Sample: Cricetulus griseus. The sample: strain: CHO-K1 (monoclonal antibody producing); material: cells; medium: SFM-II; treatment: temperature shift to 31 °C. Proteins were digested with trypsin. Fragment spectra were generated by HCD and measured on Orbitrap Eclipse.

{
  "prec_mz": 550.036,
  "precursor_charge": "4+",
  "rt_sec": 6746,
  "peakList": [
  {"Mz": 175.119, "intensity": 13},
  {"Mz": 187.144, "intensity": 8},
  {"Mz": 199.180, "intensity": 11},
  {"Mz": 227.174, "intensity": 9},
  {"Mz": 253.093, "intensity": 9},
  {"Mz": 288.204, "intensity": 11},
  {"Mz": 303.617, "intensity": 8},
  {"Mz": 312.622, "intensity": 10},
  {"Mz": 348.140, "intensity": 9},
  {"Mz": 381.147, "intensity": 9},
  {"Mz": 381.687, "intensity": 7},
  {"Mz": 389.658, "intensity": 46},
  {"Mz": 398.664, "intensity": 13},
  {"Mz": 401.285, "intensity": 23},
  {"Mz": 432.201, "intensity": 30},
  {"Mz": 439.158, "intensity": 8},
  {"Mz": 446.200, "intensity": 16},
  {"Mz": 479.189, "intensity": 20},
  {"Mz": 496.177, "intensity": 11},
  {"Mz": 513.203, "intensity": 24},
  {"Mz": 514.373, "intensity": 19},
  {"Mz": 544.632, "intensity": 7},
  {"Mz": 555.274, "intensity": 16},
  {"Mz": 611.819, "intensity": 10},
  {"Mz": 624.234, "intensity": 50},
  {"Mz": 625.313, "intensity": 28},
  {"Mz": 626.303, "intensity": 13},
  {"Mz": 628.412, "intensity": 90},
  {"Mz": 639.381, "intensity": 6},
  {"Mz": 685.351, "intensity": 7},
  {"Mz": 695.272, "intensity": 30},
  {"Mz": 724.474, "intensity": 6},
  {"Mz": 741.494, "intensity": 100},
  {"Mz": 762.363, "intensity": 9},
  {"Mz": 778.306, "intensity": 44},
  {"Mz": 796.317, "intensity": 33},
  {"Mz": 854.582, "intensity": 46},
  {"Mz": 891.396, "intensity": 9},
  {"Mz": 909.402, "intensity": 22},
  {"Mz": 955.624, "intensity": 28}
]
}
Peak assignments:
y1: 175.119
a2: 199.180
b2: 227.174
y6 2+: 381.687
y9 2+: 555.274
y10 2+: 611.819
y5: 625.313
y11 2+: 685.351
y6: 762.363
Candidate peptides:
1. LLLTEEEFLSFLHPEHSR (90%)
Intensity explained: 13%
Bond coverage: 7 of 17
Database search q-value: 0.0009
Residues whose order the peaks leave open: L3-E7, S10-L12, P14-S17